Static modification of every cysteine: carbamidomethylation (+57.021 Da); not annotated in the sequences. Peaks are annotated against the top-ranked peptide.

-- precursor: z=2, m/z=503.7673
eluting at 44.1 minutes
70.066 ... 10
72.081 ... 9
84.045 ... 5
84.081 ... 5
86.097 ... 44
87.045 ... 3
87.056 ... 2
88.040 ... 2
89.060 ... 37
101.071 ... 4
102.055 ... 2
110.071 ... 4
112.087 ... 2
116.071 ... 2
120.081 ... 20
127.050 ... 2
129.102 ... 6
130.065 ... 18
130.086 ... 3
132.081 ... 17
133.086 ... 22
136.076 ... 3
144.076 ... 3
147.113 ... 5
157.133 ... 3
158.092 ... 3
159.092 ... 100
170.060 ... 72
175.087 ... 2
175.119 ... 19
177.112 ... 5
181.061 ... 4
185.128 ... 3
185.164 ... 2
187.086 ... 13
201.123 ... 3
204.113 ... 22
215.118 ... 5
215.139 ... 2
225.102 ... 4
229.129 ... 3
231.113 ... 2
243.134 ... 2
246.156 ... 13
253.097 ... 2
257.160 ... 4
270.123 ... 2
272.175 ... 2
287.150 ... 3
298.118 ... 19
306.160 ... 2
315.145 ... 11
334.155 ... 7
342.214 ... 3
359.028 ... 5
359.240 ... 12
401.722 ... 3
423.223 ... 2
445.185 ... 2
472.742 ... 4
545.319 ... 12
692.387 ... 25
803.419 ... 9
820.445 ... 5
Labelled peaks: y1 175.12, y2 246.16, y3 359.24, y4 545.32, y5 692.39, y6 820.45, b2 315.15, y1-17 158.09, y2-17 229.13, y3-17 342.21, y6-17 803.42, b2-17 298.12, b3-17 445.19, a2 287.15, internal IA-28 157.13, internal IA 185.13, internal FW-28 306.16, internal FW 334.16, imm(Q-17) 84.05, imm(L/I) 86.10, imm(Q) 101.07, imm(R-17) 112.09, imm(F) 120.08, imm(W) 159.09
Ranking:
  WQFWIAR - 0.99
Modified residues: none
Bond coverage: 6 of 6
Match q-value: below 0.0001
Protein: Soluble lytic murein transglycosylase (slt, B6EGC8)
Position in protein: 346-352
Neutral mass: 1005.520 Da
Order taken from the database: none

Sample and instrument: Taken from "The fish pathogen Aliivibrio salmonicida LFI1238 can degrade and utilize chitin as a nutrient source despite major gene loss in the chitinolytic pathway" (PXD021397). Species of origin: Aliivibrio salmonicida LFI1238. Sample conditions: strain: LFI1238; medium: minimal medium with 1% beta-chitin as sole carbon source; time: mid-exponential phase. The peptides come from proteins digested with trypsin. For these measurements the instrument was Q Exactive and fragmentation was done by HCD.